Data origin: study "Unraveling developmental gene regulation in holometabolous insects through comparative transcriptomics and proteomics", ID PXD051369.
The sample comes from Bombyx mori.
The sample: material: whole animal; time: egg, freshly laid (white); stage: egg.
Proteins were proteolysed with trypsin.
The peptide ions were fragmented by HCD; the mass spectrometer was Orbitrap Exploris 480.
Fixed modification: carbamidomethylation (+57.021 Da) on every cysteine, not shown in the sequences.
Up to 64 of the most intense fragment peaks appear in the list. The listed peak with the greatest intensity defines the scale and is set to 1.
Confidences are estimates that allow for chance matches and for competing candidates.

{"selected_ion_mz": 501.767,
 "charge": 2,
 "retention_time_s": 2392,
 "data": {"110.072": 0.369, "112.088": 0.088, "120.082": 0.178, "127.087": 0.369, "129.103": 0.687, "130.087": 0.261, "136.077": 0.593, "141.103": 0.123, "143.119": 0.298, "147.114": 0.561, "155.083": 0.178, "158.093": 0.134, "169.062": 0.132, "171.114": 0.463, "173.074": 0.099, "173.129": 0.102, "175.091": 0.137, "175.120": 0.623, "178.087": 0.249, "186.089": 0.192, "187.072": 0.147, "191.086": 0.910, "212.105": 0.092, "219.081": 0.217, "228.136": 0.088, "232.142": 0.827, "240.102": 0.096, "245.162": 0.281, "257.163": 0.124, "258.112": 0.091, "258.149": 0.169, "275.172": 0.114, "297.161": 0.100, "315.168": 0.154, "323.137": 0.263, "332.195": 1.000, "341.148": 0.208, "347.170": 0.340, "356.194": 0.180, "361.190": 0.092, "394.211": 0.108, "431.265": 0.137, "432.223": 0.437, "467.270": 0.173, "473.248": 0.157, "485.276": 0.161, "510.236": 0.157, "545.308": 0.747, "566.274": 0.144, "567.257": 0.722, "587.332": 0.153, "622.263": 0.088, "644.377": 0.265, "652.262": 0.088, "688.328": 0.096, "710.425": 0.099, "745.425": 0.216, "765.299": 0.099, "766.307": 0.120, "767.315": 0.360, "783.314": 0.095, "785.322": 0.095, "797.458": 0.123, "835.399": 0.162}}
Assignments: 175.120 = y1 +R; 361.190 = y3 +AD; 432.223 = y4 +A; 545.308 = y5 +I; 644.377 = y6 +V; 745.425 = y7 +T; 187.072 = b2 +EG; 258.112 = b3 +A; 158.093 = y1-NH3; 169.062 = b2-H2O; 240.102 = b3-H2O; 341.148 = b4-H2O; 112.088 = R-NH3 immonium
Shortlist:
#1 EGATVIAADR (prob. 99%)
Formula: C41H71N13O16
Calculated mass: 1001.5142 Da
Share of listed intensity explained: 20%
Backbone bonds with an ion: 7 of 9
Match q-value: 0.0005